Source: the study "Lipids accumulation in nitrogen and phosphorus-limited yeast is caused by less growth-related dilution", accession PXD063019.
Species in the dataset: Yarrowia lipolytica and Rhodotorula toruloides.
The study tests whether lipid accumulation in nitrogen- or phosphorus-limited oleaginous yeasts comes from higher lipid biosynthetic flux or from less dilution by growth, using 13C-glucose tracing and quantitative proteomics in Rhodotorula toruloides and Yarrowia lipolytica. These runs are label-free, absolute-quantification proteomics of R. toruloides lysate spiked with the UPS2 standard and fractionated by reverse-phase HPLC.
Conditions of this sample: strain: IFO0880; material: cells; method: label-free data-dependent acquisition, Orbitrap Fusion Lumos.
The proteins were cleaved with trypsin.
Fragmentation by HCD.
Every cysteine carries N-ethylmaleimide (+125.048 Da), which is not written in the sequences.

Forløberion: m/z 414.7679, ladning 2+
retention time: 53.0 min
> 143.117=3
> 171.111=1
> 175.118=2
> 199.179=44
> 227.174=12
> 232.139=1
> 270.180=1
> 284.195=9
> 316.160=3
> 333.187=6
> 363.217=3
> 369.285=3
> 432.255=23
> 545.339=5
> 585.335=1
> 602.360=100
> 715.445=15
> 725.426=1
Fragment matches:
y1+ 175.118
y2+ 232.139
y3+ 333.187
y4+ 432.255
y5+ 545.339
y6+ 602.360
y7+ 715.445
b2+ 227.174
b3+ 284.195
y3-NH3+ 316.160
y6-NH3+ 585.335
a2+ 199.179
internal LG-CO 143.117
internal LG 171.111
internal GIV 270.180
Possible peptides:
- LLGIVTGR [0.99]
Calculated monoisotopic mass: 827.5229 Da
Error: -2.0 ppm
Share of listed intensity explained: 97%
Bond coverage: 7 of 7
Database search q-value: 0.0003
Observed mass: 827.521 Da